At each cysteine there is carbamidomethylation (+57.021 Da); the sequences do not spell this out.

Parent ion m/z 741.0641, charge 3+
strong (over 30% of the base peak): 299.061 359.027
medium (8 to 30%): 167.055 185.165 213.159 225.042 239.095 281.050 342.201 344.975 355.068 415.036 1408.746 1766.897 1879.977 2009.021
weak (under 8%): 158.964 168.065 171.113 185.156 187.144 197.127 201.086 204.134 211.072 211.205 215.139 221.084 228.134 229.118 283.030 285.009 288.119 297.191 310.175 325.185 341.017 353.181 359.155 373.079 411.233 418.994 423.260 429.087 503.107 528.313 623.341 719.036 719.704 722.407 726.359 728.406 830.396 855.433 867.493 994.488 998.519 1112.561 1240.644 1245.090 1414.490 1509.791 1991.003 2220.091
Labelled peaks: y2 at 310.175; y3 at 423.260; y5 at 623.341; y6 at 722.407; y8 at 998.519; y9 at 1112.561; y12 at 1408.746; y13 at 1509.791; y15^2 at 855.433; y16 at 1766.897; y17 at 1879.977; y18 at 2009.021; b2 at 213.159; b3 at 342.201; y18-H2O at 1991.003; a2 at 185.165; internal PAK at 297.191; internal GAET at 359.155; internal PAKN at 411.233
What it could be:
#1 LVELGAETPAKNP(+15.99)YVAELYK (75%)

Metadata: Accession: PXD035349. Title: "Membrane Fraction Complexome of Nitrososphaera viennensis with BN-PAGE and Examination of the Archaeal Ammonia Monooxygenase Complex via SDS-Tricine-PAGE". Organism: Nitrososphaera viennensis EN76. Sample details: strain: EN76; material: membrane fraction; medium: freshwater medium with ammonium chloride and pyruvate; setting: continuous bioreactor culture; extract: n-dodecyl-beta-D-maltoside solubilised membrane proteins, gel bands. Digestion protease: trypsin. Recorded on Q Exactive HF. Fragments with a clear isotope pattern were recalculated as singly charged ions.